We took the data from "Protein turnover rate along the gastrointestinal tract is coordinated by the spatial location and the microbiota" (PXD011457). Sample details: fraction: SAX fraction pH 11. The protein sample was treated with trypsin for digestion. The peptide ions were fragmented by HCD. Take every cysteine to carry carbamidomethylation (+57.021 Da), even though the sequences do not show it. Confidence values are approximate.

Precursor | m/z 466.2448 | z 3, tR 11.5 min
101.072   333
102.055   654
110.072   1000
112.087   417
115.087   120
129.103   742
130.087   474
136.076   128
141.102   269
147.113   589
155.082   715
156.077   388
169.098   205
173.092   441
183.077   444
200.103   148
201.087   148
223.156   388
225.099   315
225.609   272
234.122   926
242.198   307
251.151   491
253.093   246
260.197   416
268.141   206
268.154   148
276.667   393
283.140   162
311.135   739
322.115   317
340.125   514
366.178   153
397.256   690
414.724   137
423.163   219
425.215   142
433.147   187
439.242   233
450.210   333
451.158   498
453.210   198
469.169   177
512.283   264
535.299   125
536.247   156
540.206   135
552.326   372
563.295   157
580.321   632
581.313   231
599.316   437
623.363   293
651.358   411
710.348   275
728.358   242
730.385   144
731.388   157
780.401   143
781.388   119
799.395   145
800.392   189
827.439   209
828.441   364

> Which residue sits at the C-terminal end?
K, lysine.

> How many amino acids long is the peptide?
12 residues.

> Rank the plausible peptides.
EAQRIAESN[Deamidated]HIK (99%)

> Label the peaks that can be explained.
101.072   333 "Q immonium"
102.055   654 "a(1)+"
110.072   1000 "H immonium"
112.087   417 "R-NH3 immonium"
115.087   120 "unassigned"
129.103   742 "y(1)-H2O+"
130.087   474 "y(1)-NH3+"
136.076   128 "unassigned"
141.102   269 "unassigned"
147.113   589 "y(1)+"
155.082   715 "unassigned"
156.077   388 "unassigned"
169.098   205 "unassigned"
173.092   441 "a(2)+"
183.077   444 "b(2)-H2O+"
200.103   148 "AQ internal"
201.087   148 "b(2)+"
223.156   388 "HI-CO internal"
225.099   315 "N[Deamidated]H-CO internal"
225.609   272 "unassigned"
234.122   926 "b(4)-H2O++"
242.198   307 "unassigned"
251.151   491 "HI internal"
253.093   246 "N[Deamidated]H internal"
260.197   416 "y(2)+"
268.141   206 "unassigned"
268.154   148 "unassigned"
276.667   393 "unassigned"
283.140   162 "unassigned"
311.135   739 "b(3)-H2O+"
322.115   317 "SN[Deamidated]H-H2O internal"
340.125   514 "SN[Deamidated]H internal"
366.178   153 "N[Deamidated]HI internal"
397.256   690 "y(3)+"
414.724   137 "unassigned"
423.163   219 "unassigned"
425.215   142 "unassigned"
433.147   187 "unassigned"
439.242   233 "unassigned"
450.210   333 "unassigned"
451.158   498 "unassigned"
453.210   198 "SN[Deamidated]HI internal"
469.169   177 "ESN[Deamidated]H internal"
512.283   264 "y(4)+"
535.299   125 "unassigned"
536.247   156 "unassigned"
540.206   135 "unassigned"
552.326   372 "unassigned"
563.295   157 "unassigned"
580.321   632 "b(5)-H2O+"
581.313   231 "unassigned"
599.316   437 "y(5)+"
623.363   293 "unassigned"
651.358   411 "b(6)-H2O+"
710.348   275 "y(6)-H2O+"
728.358   242 "y(6)+"
730.385   144 "unassigned"
731.388   157 "unassigned"
780.401   143 "b(7)-H2O+"
781.388   119 "b(7)-NH3+"
799.395   145 "y(7)+"
800.392   189 "unassigned"
827.439   209 "unassigned"
828.441   364 "unassigned"

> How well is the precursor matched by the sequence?
+1.4 ppm, based on a calculated m/z of 466.2442.